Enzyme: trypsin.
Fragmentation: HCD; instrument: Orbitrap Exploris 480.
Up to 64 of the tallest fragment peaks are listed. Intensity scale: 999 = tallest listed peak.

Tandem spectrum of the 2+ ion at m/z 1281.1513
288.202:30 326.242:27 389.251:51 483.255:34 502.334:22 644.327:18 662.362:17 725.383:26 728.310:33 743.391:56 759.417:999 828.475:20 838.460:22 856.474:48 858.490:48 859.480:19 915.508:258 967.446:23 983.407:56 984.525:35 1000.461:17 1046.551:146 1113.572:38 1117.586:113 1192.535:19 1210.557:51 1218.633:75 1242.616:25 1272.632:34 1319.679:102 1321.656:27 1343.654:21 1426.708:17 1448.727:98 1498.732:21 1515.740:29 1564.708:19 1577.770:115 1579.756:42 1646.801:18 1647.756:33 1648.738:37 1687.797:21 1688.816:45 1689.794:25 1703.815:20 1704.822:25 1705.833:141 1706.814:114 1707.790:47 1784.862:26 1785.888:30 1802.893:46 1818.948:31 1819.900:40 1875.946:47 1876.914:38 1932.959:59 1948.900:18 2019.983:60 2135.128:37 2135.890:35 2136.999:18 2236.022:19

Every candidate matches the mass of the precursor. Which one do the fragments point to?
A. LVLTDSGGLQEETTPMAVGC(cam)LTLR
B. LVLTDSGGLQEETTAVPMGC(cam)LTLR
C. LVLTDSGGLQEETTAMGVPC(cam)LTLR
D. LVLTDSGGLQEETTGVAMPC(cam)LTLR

C: LVLTDSGGLQEETTAMGVPC(cam)LTLR.

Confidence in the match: 99%
Labelled peaks: 288.202 = y(2); 326.242 = b(3); 389.251 = y(3); 502.334 = y(4); 662.362 = y(5); 725.383 = b(8)-H2O; 743.391 = b(8); 759.417 = y(6); 838.460 = b(9)-H2O; 856.474 = b(9); 858.490 = y(7); 915.508 = y(8); 984.525 = b(10); 1046.551 = y(9); 1113.572 = b(11); 1117.586 = y(10); 1218.633 = y(11); 1242.616 = b(12); 1272.632 = parent-NH3++; 1319.679 = y(12); 1343.654 = b(13); 1426.708 = b(14)-H2O; 1448.727 = y(13); 1498.732 = b(15)-NH3; 1515.740 = b(15); 1577.770 = y(14); 1646.801 = b(16); 1687.797 = y(15)-H2O; 1688.816 = y(15)-NH3; 1703.815 = b(17); 1704.822 = b(17) 13C; 1705.833 = y(15); 1784.862 = b(18)-H2O; 1785.888 = b(18)-NH3; 1802.893 = b(18); 1875.946 = y(17); 1932.959 = y(18); 2019.983 = y(19); 2236.022 = y(21)